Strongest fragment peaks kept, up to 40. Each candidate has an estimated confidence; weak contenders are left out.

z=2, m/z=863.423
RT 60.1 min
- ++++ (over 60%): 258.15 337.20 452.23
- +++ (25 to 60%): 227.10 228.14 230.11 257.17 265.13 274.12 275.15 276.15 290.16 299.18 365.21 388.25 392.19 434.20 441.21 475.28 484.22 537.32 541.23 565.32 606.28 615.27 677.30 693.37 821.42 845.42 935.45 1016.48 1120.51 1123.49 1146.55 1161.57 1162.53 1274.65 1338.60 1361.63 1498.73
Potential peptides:
* GGLHSLQQEWDSLQK, probable, 90%
Modifications: none
Molecular formula: C75H116N22O25
Monoisotopic mass: 1724.8482 Da
Share of listed intensity explained: 36%
Backbone bonds with an ion: 7 of 14
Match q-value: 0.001
Residues the ladder does not order: G1-L3, H4-S5, E9-D11, L13-K15
Interpreted peaks:
452.23  b(5)
258.15  y(2)-NH3
1274.65  y(10)
475.28  y(4)
693.37  b(7)
1498.73  y(12)
1161.57  y(9)
821.42  b(8)
388.25  y(3)
1016.48  y(8)-NH3
1338.60  b(12)
228.14  b(3)

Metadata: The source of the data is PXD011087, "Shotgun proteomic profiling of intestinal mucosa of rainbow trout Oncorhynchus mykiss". In terms of species, the sample is from Oncorhynchus mykiss. Conditions of this sample: material: posterior intestinal mucosa; treatment: Yersinia ruckeri biotype 2 (A7959-11) bath exposure; time: 3 days post exposure; extract: FASP tryptic digest. Digestion of the proteins employed trypsin. Instrument for these spectra: TripleTOF 5600.